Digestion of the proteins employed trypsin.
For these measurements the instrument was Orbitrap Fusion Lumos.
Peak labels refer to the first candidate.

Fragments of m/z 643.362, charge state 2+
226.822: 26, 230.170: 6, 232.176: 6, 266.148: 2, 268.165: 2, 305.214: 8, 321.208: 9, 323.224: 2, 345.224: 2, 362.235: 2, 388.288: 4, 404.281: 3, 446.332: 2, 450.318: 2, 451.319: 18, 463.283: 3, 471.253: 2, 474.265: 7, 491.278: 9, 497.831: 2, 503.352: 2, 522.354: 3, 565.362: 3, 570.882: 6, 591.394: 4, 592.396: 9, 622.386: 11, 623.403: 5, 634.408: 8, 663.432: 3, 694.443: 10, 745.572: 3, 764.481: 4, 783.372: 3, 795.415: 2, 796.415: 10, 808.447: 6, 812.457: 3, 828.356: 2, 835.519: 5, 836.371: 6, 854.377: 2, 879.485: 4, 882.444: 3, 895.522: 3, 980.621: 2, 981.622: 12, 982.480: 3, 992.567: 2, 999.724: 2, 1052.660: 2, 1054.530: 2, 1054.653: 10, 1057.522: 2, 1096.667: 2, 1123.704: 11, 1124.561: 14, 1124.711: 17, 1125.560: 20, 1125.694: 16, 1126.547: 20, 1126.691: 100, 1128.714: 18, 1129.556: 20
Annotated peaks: 305.214 -> tag ion, 345.224 -> y3, 404.281 -> b1, 471.253 -> b6++, 474.265 -> y4, 503.352 -> b2, 783.372 -> y7, 812.457 -> b5, 882.444 -> y8
Putative peptide: [TMTpro]-VVHGDELGR, fairly high, 90%
Formula: C49[13C]7H93N15[15N]2O17
Calculated monoisotopic mass: 1284.7111 Da
Matched intensity: 6%
Backbone bonds with an ion: 4 of 8
Observed mass: 1284.709 Da